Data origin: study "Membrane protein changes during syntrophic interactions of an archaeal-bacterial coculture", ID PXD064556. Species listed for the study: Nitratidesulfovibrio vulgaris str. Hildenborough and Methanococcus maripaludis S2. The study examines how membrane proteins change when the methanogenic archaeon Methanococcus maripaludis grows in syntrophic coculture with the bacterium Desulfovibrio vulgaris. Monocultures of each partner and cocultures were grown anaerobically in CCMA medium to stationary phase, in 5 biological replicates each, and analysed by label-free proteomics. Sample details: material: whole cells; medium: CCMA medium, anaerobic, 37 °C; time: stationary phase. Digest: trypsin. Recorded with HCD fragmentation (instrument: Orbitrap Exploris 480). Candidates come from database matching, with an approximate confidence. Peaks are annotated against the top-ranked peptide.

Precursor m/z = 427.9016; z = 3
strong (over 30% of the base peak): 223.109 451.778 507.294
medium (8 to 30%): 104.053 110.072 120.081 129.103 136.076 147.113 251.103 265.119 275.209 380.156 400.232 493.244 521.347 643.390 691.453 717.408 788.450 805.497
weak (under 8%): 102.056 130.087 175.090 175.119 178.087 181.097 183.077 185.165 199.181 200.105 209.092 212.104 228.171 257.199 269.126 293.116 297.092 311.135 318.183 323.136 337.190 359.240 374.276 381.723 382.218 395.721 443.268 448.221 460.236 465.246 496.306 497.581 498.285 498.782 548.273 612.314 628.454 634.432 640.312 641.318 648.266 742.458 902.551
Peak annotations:
mz,ion
147.113,y1+ +K
275.209,y2+ +K
374.276,y3+ +V
521.347,y4+ +F
634.432,y5+ +L
691.453,y6+ +G
805.497,y7+ +N
902.551,y8+ +P
451.778,y8++
251.103,b2+ +SY
648.266,b6+
129.103,y1-H2O+
130.087,y1-NH3+
257.199,y2-H2O+
443.268,y8-NH3++
507.294,y9-H2O++
223.109,a2+
212.104,internal PN
228.171,internal VK
265.119,internal YE-CO
269.126,internal PNG
293.116,internal YE
318.183,internal GLF
102.056,immonium E
120.081,immonium F
136.076,immonium Y
ID: SYEPNGLFVKK, 0.99
PTMs: none
Calculated mass: 1280.6765 Da
Share of listed intensity explained: 64%
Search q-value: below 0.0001
From protein: Ornithine carbamoyltransferase (argF, Q6LZS1)
Residues: 179-189
Protein's organism: Methanococcus maripaludis